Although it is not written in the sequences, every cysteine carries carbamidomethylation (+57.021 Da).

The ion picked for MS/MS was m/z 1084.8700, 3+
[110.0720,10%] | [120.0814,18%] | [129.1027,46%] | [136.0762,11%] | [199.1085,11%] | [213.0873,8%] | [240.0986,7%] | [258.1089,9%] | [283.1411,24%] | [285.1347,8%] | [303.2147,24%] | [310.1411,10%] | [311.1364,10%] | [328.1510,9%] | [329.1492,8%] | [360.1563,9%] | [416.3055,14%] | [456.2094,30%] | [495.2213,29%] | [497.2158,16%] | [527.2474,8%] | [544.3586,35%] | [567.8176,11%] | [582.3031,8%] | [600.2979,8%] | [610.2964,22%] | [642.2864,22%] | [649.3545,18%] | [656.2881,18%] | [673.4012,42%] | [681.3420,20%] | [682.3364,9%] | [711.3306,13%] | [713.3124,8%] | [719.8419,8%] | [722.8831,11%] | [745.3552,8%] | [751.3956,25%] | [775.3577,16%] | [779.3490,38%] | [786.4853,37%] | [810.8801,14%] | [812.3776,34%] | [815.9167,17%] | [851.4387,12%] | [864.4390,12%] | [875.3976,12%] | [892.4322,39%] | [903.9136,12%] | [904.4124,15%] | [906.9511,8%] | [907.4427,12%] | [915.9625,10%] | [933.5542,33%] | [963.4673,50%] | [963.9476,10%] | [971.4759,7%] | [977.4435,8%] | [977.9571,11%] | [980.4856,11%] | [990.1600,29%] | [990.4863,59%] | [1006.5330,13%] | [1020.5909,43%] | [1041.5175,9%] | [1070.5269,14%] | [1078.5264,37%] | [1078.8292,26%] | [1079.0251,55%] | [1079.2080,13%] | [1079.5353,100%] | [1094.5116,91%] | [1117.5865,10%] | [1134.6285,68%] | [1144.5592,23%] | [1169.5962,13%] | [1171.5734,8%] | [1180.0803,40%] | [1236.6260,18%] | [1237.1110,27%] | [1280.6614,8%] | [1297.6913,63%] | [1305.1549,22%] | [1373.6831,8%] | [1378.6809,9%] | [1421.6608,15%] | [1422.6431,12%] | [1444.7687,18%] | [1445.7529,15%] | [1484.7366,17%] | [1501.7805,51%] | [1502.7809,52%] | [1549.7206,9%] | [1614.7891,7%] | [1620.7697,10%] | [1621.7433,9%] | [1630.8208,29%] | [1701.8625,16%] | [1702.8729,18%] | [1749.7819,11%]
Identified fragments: 110.0720 [immonium H]; 120.0814 [immonium F]; 129.1027 [y1-H2O]; 136.0762 [immonium Y]; 199.1085 [PT internal]; 213.0873 [PD internal]; 240.0986 [EQ-H2O internal]; 258.1089 [EQ internal]; 285.1347 [FH internal]; 303.2147 [y2]; 310.1411 [PTE-H2O internal]; 311.1364 [EQA-H2O internal]; 328.1510 [PTE internal]; 329.1492 [EQA internal]; 360.1563 [PDF internal]; 416.3055 [y3]; 456.2094 [PTEQ internal]; 497.2158 [PDFH internal]; 527.2474 [PTEQA internal]; 544.3586 [y4]; 567.8176 [y9++]; 610.2964 [PDFHL internal]; 649.3545 [y10++]; 656.2881 [PTEQAE internal]; 673.4012 [y5]; 681.3420 [PDFHLA internal]; 722.8831 [y11++]; 751.3956 [y12++]; 786.4853 [y6]; 815.9167 [y13++]; 851.4387 [y14++]; 906.9511 [y15-NH3++]; 933.5542 [y7]; 971.4759 [y16-NH3++]; 1020.5909 [y8]; 1070.5269 [y18-NH3++]; 1078.5264 [b9-H2O]; 1079.0251 [y18++]; 1079.5353 [y18++ isotope]; 1134.6285 [y9]; 1144.5592 [y19++]; 1171.5734 [y20-NH3++]; 1180.0803 [y20++]; 1236.6260 [y21++]; 1280.6614 [y10-NH3]; 1297.6913 [y10]; 1305.1549 [y22++]; 1378.6809 [y23++]; 1444.7687 [y11]; 1484.7366 [y25++]; 1501.7805 [y12]; 1502.7809 [y12 isotope]; 1630.8208 [y13]; 1701.8625 [y14]; 1702.8729 [y14 isotope]
Proposed peptides:
* [Acetyl]-NKPDFHLAMPTEQAEGFYNSFLEQLRK (prob. 0.98)
Molecular formula: C147H218N38O44S
Theoretical neutral mass: 3251.5710 Da
Precursor mass error: +5.3 ppm
Protein: D-aminoacyl-tRNA deacylase 1 (DTD1, Q8TEA8)
Residues: 89-115
Neutral mass: 3251.588 Da
Stretches of unproven order: N1-K2, P3-D4, P10-Q13, R26-K27

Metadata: Sampled organism(s): Homo sapiens. The experiment used HCD for fragmentation.